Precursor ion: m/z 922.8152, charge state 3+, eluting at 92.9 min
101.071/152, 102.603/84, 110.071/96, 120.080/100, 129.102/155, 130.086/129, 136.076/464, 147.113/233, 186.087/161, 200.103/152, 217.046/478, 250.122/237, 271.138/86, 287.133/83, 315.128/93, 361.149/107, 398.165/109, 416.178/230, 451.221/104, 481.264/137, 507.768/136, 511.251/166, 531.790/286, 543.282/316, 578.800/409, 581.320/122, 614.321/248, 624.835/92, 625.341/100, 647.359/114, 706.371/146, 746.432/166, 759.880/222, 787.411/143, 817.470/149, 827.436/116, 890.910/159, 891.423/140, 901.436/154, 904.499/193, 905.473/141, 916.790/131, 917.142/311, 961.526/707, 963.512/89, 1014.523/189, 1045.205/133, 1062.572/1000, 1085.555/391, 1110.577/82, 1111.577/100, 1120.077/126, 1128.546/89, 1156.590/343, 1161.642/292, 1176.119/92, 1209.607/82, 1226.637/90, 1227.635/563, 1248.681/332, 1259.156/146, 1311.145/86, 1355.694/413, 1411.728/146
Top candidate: [Acetyl]-SGQTLTDRIAAAQYSVTGSAVARAVCK - confident, 99%
Modified residues: acetylation on the N-terminus
Formula: C116H196N36O40S
Monoisotopic mass: 2765.4130 Da
From protein: Clathrin coat assembly protein AP180 (Snap91, Q61548)
Organism: Mus musculus
Observed mass: 2765.424 Da
Residues whose order the peaks leave open: S1-Q3, L5-R8, A22-A24
Annotation: 101.071 [Q immonium] | 129.102 [y1-H2O+] | 130.086 [y1-NH3+] | 136.076 [Y immonium] | 147.113 [y1+] | 186.087 [int(GQ)] | 200.103 [int(AQ)] | 250.122 [y2+] | 271.138 [int(AAQ)] | 287.133 [a3+] | 315.128 [b3+] | 398.165 [b4-H2O+] | 416.178 [b4+] | 451.221 [b8++] | 481.264 [y10++] | 507.768 [b9++] | 511.251 [b5-H2O+] | 531.790 [y11++] | 543.282 [b10++] | 578.800 [b11++] | 581.320 [y12++] | 614.321 [b12++] | 624.835 [y13++] | 625.341 [y13++ M+1] | 647.359 [y6+] | 706.371 [y14++] | 746.432 [y7+] | 759.880 [b14++] | 817.470 [y8+] | 901.436 [b8+] | 904.499 [y9+] | 916.790 [p-H2O+++] | 917.142 [p-NH3+++] | 961.526 [y10+] | 1014.523 [b9+] | 1062.572 [y11+] | 1085.555 [b10+] | 1110.577 [y22-H2O++] | 1156.590 [b11+] | 1161.642 [y12+] | 1176.119 [y23++] | 1209.607 [b24++] | 1226.637 [y24++] | 1227.635 [b12+] | 1248.681 [y13+] | 1259.156 [b25++] | 1355.694 [b13+] | 1411.728 [y14+]

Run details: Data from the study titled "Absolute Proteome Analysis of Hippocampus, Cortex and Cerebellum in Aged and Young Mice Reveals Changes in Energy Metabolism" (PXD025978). Species sampled: Mus musculus. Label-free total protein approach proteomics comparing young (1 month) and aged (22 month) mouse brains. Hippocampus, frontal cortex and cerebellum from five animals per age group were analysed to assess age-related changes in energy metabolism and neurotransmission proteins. Conditions of this sample: strain: C57BL/10J; extract: SDS lysate, MED FASP LysC and trypsin digest. The digest was prepared with trypsin. Measured on Q Exactive HF (HCD).